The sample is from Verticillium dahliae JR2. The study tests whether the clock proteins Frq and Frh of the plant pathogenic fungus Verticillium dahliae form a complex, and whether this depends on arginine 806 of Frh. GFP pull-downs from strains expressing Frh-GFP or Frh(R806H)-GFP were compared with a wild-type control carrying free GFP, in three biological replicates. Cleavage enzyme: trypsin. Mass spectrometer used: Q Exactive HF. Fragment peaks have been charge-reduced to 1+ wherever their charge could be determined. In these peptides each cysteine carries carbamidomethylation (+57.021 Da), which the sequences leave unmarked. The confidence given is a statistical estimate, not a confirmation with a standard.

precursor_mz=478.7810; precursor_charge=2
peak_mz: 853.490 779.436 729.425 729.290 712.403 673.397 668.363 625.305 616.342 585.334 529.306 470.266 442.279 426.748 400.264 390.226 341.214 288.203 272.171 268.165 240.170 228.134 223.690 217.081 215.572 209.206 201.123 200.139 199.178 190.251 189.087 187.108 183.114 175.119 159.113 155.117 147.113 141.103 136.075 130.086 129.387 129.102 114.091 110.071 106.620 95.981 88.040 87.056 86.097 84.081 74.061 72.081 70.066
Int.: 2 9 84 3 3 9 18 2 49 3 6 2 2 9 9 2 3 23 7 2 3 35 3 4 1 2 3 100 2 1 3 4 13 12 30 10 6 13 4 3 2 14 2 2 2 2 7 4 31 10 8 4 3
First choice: NILSEKPR (confidence 0.99)
Calculated monoisotopic mass: 955.5451 Da; Precursor mass error: +2.5 ppm; Backbone bonds with an ion: 6 of 7; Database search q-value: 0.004; Protein: Anti-silencing function protein 1 (BJF96_g6965, A0A2J8FAI9); Protein's organism: Verticillium dahliae; Order taken from the database: N1-I2
Ion assignments:
- y1, 175.119
- y2, 272.171
- y3, 400.264
- y4, 529.306
- y5, 616.342
- y6, 729.425
- b2, 228.134
- b3, 341.214
- y6-NH3, 712.403
- b6-NH3, 668.363
- a1, 87.056
- a2, 200.139
- precursor-NH3^2, 470.266
- internal LS-H2O, 183.114
- internal SE-CO, 189.087
- internal LS, 201.123
- internal SE, 217.081
- immonium P, 70.066
- immonium K-NH3, 84.081
- immonium L/I, 86.097